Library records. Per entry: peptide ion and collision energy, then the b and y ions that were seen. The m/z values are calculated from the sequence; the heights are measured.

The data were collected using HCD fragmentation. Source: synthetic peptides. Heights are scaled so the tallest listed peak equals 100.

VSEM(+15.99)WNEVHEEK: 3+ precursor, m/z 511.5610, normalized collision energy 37
147.113, 27.0 <y1>; 187.108, 28.0 <b2>; 203.103, 1.0 <y3(2+)>; 271.632, 7.0 <y4(2+)>
276.155, 27.0 <y2>; 316.150, 5.0 <b3>; 321.166, 6.0 <y5(2+)>; 405.198, 30.0 <y3>
442.709, 5.0 <y7(2+)>; 463.186, 6.0 <b4>; 535.749, 9.0 <y8(2+)>; 542.257, 100.0 <y4>
609.266, 24.0 <y9(2+)>; 641.325, 40.0 <y5>; 649.265, 2.0 <b5>; 717.304, 6.0 <y11(2+)>
770.368, 35.0 <y6>; 884.411, 69.0 <y7>; 1070.490, 45.0 <y8>; 1217.526, 6.0 <y9>

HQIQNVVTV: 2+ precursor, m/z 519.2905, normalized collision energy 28
110.071, 4.0 <immonium H>; 118.086, 10.0 <y1>; 219.134, 96.0 <y2>; 254.137, 5.0 <b4(2+)>
266.125, 13.0 <b2>; 311.159, 25.0 <b5(2+)>; 318.202, 5.0 <y3>; 360.693, 29.0 <b6(2+)>
379.209, 10.0 <b3>; 410.227, 4.0 <b7(2+)>; 460.751, 25.0 <b8(2+)>; 507.267, 15.0 <b4>
621.310, 71.0 <b5>; 720.379, 100.0 <b6>; 819.447, 69.0 <b7>; 920.495, 5.0 <b8>

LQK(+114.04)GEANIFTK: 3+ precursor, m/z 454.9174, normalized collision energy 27
147.113, 23.0 <y1>; 198.118, 1.0 <y3(2+)>; 242.150, 36.0 <b2>; 242.648, 6.0 <b3(2+)>
248.160, 41.0 <y2>; 254.660, 5.0 <y4(2+)>; 311.682, 3.0 <y5(2+)>; 335.680, 6.0 <b5(2+)>
347.200, 4.0 <y6(2+)>; 371.198, 6.0 <b6(2+)>; 395.229, 100.0 <y3>; 428.220, 7.0 <b7(2+)>
440.232, 1.0 <y8(2+)>; 484.288, 9.0 <b3>; 484.762, 2.0 <b8(2+)>; 508.313, 49.0 <y4>
541.309, 3.0 <b4>; 561.301, 48.0 <y9(2+)>; 608.820, 3.0 <b10(2+)>; 622.356, 52.0 <y5>
670.352, 11.0 <b5>; 693.393, 41.0 <y6>; 741.389, 10.0 <b6>; 822.436, 8.0 <y7>
855.432, 14.0 <b7>; 879.457, 20.0 <y8>; 968.516, 2.0 <b8>

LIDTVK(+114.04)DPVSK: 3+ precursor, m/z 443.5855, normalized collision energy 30
147.113, 14.0 <y1>; 215.637, 7.0 <y4(2+)>; 227.175, 26.0 <b2>; 234.145, 56.0 <y2>
333.213, 7.0 <y3>; 342.202, 8.0 <b3>; 394.219, 9.0 <y6(2+)>; 430.266, 100.0 <y4>
443.250, 8.0 <b4>; 443.753, 18.0 <y7(2+)>; 494.277, 7.0 <y8(2+)>; 542.318, 2.0 <b5>
545.293, 36.0 <y5>; 551.791, 11.0 <y9(2+)>; 787.431, 30.0 <y6>; 886.499, 8.0 <y7>
987.547, 3.0 <y8>; 1102.574, 3.0 <y9>

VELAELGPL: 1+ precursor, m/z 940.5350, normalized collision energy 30
132.102, 8.0 <y1>; 229.118, 56.0 <b2>; 229.155, 100.0 <y2>; 286.176, 47.0 <y3>
342.202, 55.0 <b3>; 399.260, 15.0 <y4>; 413.239, 43.0 <b4>; 528.303, 12.0 <y5>
542.282, 45.0 <b5>; 655.366, 9.0 <b6>; 712.388, 8.0 <b7>

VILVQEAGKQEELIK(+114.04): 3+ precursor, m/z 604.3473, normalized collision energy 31
213.160, 55.0 <b2>; 261.156, 100.0 <y1>; 326.244, 14.0 <b3>; 374.240, 35.0 <y2>
425.312, 2.0 <b4>; 487.324, 7.0 <y3>; 529.796, 2.0 <y8(2+)>; 565.314, 3.0 <y9(2+)>
616.366, 2.0 <y4>; 693.865, 5.0 <y11(2+)>; 743.399, 15.0 <y12(2+)>; 799.941, 16.0 <y13(2+)>
1058.584, 5.0 <y8>; 1129.621, 4.0 <y9>; 1258.664, 4.0 <y10>

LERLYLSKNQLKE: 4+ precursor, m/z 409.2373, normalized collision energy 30
148.060, 20.0 <y1>; 200.121, 2.0 <b3(2+)>; 243.134, 39.0 <b2>; 276.155, 15.0 <y2>
316.174, 4.0 <y5(2+)>; 338.195, 2.0 <b5(2+)>; 380.222, 5.0 <y6(2+)>; 389.239, 38.0 <y3>
399.235, 15.0 <b3>; 423.738, 16.0 <y7(2+)>; 438.253, 2.0 <b7(2+)>; 464.605, 10.0 <y11(3+)>
480.280, 10.0 <y8(2+)>; 507.619, 34.0 <y12(3+)>; 512.319, 7.0 <b4>; 517.298, 44.0 <y4>
559.322, 2.0 <b9(2+)>; 561.811, 2.0 <y9(2+)>; 623.351, 5.0 <b10(2+)>; 631.341, 100.0 <y5>
675.382, 16.0 <b5>; 696.404, 2.0 <y11(2+)>; 759.436, 4.0 <y6>; 788.466, 2.0 <b6>
846.468, 5.0 <y7>

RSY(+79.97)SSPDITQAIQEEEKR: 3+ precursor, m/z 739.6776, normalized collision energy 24
175.119, 16.0 <y1>; 303.214, 37.0 <y2>; 409.704, 5.0 <y6(2+)>; 432.257, 4.0 <y3>
437.161, 6.0 <b7(2+)>; 466.246, 15.0 <y7(2+)>; 493.703, 22.0 <b8(2+)>; 501.764, 18.0 <y8(2+)>
544.226, 30.0 <b9(2+)>; 561.299, 12.0 <y4>; 565.794, 19.0 <y9(2+)>; 608.256, 21.0 <b10(2+)>
616.318, 33.0 <y10(2+)>; 643.774, 100.0 <b11(2+)>; 661.234, 16.0 <b5>; 672.859, 39.0 <y11(2+)>
690.342, 31.0 <y5>; 700.316, 17.0 <b12(2+)>; 764.346, 4.0 <b13(2+)>; 778.899, 6.0 <y13(2+)>
818.400, 68.0 <y6>; 828.867, 6.0 <b14(2+)>; 873.314, 55.0 <b7>; 931.484, 49.0 <y7>
957.909, 16.0 <b16(2+)>; 986.398, 49.0 <b8>; 1002.521, 36.0 <y8>; 1030.962, 6.0 <y17(2+)>
1087.446, 11.0 <b9>; 1130.580, 25.0 <y9>; 1231.628, 11.0 <y10>; 1286.541, 21.0 <b11>
1399.625, 7.0 <b12>

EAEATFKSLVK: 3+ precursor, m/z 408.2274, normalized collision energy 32
147.113, 100.0 <y1>; 201.087, 32.0 <b2>; 246.181, 37.0 <y2>; 287.700, 6.0 <y5(2+)>
359.265, 7.0 <y3>; 361.234, 27.0 <y6(2+)>; 411.758, 48.0 <y7(2+)>; 446.297, 59.0 <y4>
447.276, 42.0 <y8(2+)>; 511.798, 12.0 <y9(2+)>; 547.316, 4.0 <y10(2+)>; 574.392, 58.0 <y5>
721.461, 36.0 <y6>; 822.508, 16.0 <y7>; 893.545, 5.0 <y8>

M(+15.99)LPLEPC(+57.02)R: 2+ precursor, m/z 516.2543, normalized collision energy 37
175.119, 6.0 <y1>; 261.127, 6.0 <b2>; 358.180, 1.0 <b3>; 386.195, 9.0 <y6(2+)>
432.202, 39.0 <y3>; 561.245, 18.0 <y4>; 674.329, 17.0 <y5>; 771.382, 100.0 <y6>
884.466, 2.0 <y7>

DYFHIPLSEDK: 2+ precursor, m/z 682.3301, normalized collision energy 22
469.751, 40.0 <y8(2+)>; 543.285, 40.0 <y9(2+)>; 563.225, 40.0 <b4>; 624.817, 20.0 <y10(2+)>
676.309, 60.0 <b5>; 688.351, 100.0 <y6>; 801.435, 20.0 <y7>

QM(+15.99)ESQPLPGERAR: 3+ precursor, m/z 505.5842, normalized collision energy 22
276.101, 3.0 <b2>; 343.191, 19.0 <y6(2+)>; 399.733, 3.0 <y7(2+)>; 448.259, 100.0 <y8(2+)>
492.176, 3.0 <b4>; 512.288, 18.0 <y9(2+)>; 555.804, 27.0 <y10(2+)>; 620.326, 35.0 <y11(2+)>
685.374, 3.0 <y6>; 693.843, 3.0 <y12(2+)>